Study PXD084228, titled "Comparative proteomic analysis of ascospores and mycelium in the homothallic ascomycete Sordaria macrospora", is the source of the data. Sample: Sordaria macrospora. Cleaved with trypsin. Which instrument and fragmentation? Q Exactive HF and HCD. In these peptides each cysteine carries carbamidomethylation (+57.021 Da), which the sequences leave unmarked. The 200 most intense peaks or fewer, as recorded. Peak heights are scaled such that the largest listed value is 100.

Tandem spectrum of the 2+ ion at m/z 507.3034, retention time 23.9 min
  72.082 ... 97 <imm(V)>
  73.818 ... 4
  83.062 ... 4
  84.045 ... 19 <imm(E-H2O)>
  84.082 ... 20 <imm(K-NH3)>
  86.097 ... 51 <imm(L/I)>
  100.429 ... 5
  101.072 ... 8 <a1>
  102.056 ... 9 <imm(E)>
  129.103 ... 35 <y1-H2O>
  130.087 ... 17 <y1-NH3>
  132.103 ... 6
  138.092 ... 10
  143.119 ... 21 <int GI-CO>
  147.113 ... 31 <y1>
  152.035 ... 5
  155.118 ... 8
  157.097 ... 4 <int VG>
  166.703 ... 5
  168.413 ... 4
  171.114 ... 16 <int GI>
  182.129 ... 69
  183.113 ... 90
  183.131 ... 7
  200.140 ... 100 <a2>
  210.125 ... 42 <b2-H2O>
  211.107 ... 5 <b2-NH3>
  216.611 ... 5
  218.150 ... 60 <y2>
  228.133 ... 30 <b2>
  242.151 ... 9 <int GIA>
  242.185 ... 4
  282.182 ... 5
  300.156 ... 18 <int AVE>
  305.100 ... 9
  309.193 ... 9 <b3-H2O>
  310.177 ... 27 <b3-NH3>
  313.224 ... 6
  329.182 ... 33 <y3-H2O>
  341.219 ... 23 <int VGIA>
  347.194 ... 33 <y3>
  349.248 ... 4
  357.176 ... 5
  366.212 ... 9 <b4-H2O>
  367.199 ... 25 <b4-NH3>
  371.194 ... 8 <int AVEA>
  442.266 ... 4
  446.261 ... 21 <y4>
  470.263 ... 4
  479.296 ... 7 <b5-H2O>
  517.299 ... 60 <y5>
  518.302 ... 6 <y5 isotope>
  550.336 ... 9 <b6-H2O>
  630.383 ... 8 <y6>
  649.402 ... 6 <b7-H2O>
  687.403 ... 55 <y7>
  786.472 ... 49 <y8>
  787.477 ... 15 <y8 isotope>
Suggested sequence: QVVGIAVEAK (99%)
Modified residues: none | Mass error: +0.5 ppm | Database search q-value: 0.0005 | Protein match: 26S proteasome regulatory subunit RPN2 (SMACR_08623, A0A8S8ZDR2)